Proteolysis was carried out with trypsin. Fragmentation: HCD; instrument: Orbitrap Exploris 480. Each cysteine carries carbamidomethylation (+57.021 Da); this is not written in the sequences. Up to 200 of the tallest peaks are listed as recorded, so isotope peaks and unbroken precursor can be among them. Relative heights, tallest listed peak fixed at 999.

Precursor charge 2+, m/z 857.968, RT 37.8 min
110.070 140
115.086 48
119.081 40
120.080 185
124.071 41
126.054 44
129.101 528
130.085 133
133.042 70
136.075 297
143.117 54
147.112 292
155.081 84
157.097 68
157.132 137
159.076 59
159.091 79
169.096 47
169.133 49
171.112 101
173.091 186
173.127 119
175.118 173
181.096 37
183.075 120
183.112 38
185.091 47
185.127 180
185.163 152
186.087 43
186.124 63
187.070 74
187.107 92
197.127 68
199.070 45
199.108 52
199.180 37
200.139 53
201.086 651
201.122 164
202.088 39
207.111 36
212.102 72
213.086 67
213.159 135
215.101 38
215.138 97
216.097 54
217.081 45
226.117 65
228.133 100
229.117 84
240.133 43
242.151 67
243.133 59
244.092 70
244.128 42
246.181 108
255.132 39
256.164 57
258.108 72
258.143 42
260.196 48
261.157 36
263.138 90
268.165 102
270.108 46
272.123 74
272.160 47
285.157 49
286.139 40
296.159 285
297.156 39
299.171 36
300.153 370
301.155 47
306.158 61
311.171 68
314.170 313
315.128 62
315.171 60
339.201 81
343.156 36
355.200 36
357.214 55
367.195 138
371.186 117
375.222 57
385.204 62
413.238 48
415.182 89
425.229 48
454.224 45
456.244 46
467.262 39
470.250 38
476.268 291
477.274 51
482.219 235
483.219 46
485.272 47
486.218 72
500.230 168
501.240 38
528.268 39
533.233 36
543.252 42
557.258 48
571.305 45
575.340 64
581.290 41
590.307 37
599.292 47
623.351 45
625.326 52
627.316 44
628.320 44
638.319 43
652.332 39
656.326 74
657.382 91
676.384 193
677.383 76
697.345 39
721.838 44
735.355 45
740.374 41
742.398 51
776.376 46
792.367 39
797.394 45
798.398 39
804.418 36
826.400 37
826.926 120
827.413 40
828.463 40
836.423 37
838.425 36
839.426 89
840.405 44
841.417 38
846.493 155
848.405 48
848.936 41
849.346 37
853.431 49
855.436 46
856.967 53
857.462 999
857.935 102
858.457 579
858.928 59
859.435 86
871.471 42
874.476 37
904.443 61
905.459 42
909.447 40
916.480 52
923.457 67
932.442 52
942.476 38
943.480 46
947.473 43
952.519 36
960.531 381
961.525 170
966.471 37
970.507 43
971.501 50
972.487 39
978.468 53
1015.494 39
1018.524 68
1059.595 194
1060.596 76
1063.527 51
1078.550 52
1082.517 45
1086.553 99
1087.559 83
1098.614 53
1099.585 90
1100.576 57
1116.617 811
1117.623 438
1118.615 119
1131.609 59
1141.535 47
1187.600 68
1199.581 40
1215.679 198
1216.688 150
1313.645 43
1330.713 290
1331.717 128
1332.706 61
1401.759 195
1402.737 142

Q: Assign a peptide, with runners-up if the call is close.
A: EALADVGVNGLTVTEVK
Assignment confidence: 0.99

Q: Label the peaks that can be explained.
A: 147.11 = y1+, 246.18 = y2+, 375.22 = y3+, 476.27 = y4+, 575.34 = y5+, 676.38 = y6+, 846.49 = y8+, 960.53 = y9+, 1059.60 = y10+, 1116.62 = y11+, 1215.68 = y12+, 1330.71 = y13+, 1401.76 = y14+, 201.09 = b2+, 314.17 = b3+, 385.20 = b4+, 500.23 = b5+, 599.29 = b6+, 656.33 = b7+, 129.10 = y1-H2O+, 130.09 = y1-NH3+, 357.21 = y3-H2O+, 828.46 = y8-H2O+, 1098.61 = y11-H2O+, 1099.59 = y11-NH3+, 183.08 = b2-H2O+, 296.16 = b3-H2O+, 367.20 = b4-H2O+, 482.22 = b5-H2O+, 581.29 = b6-H2O+, 638.32 = b7-H2O+, 173.09 = a2+, 571.31 = a6+, 143.12 = internal GL-CO, 157.10 = internal VG, 157.13 = internal AL-CO, 159.08 = internal AD-CO, 171.11 = internal GL, 173.13 = internal TV-CO, 183.11 = internal TV-H2O, 185.13 = internal AL, 187.07 = internal AD, 187.11 = internal DV-CO, 197.13 = internal LT-H2O, 201.12 = internal TV, 215.10 = internal DV, 215.14 = internal LT, 229.12 = internal EV, 256.16 = internal ALA, 272.12 = internal DVG, 272.16 = internal GLT, 285.16 = internal NGL, 286.14 = internal ADV, 300.15 = internal LAD, 343.16 = internal ADVG, 202.09 = b2+ isotope, 301.16 = internal LAD isotope, 315.17 = b3+ isotope, 477.27 = y4+ isotope, 483.22 = b5-H2O+ isotope, 677.38 = y6+ isotope, 1060.60 = y10+ isotope, 1117.62 = y11+ isotope, 1216.69 = y12+ isotope, 1331.72 = y13+ isotope

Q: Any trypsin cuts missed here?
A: It has none.

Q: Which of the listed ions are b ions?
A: b2, b3, b4, b5, b6 and b7.

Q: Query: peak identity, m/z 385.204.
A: The peak at m/z 385.204 is assigned to b4+, which represents the first 4 residues (EALA), charge 1+.